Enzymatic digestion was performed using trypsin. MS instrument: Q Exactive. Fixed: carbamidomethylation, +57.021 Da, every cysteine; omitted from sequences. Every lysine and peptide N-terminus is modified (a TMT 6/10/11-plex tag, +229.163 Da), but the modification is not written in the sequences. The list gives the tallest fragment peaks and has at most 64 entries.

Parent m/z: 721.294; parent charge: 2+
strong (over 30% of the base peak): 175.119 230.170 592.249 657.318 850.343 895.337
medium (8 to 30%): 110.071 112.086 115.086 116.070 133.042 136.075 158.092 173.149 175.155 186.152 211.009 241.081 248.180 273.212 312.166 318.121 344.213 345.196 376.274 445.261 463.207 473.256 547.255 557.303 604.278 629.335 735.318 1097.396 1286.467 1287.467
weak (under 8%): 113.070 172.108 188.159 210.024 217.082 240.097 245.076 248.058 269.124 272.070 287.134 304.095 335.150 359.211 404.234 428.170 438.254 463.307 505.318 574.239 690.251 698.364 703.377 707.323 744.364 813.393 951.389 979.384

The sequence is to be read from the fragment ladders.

A precursor at m/z 721.294 with charge 2+ means a neutral mass of 1440.573 Da.

From the C-terminus, the y series, with water plus one proton (19.018) as its origin:
y1 175.119: +156.101 = R
y2 335.150: +160.031 = C(+57.02)
y3 463.207: +128.057 = Q
y4 592.249: +129.042 = E
y ion 895.337: +303.088 = unidentified residues
y ion 1097.396: +202.059 = maybe A + M, or D + S; order not shown
From: last y ion; to: whole peptide (MH+); difference: 344.18 = D with the terminal +229.16

b ions in order from the N-terminus, measured from a proton (1.007):
b1 345.196: +344.189 = D with the terminal +229.16
b3 547.255: +202.059 = maybe A + M, or D + S; order not shown
b4 604.278: +57.023 = G
b5 735.318: +131.040 = M
b6 850.343: +115.025 = D
b7 979.384: +129.041 = E
Final b -> MH+ less water: 444.19 = unidentified residues

That gives D{202.059}GMDEQCR; these steps do not settle the rest.

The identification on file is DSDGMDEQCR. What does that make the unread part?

- SD: calculated 202.059, observed 202.059
Peptide mass: 1440.581 Da (calculated).

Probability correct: 0.90
Matched peaks:
y1+: 175.119
intact tag: 230.170
b6+: 850.343
y4+: 592.249
y7+: 895.337
b3+: 547.255
y1-NH3+: 158.092
b1+: 345.196
b4+: 604.278
y9+: 1097.396
y2-NH3+: 318.121
R-NH3 immonium: 112.086
b5+: 735.318
y3+: 463.207
C(cam) immonium: 133.042
y2+: 335.150
a5+: 707.323
b7+: 979.384
a7+: 951.389
a2+: 404.234
DGM internal: 304.095
y5-NH3+: 690.251
y4-H2O+: 574.239